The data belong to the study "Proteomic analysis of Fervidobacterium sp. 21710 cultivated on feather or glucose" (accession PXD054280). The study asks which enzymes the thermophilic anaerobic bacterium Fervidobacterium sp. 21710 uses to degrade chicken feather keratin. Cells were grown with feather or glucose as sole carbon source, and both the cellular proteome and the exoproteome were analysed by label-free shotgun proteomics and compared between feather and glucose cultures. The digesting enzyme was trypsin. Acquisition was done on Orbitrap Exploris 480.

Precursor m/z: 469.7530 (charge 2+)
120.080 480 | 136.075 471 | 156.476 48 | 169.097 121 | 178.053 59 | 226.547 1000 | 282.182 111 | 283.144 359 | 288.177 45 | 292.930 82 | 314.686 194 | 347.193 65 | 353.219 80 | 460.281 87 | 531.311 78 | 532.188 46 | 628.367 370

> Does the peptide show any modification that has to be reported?
None.

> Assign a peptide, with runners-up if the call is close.
FYPALAEK
Estimated confidence: 99%

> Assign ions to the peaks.
  120.080 F immonium
  136.075 Y immonium
  628.367 y6
  283.144 a2
  314.686 y6^2
  169.097 int PA
  282.182 int PAL
  460.281 y4
  353.219 int PALA
  531.311 y5
  347.193 y3

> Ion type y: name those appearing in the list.
y3, y4, y5 and y6.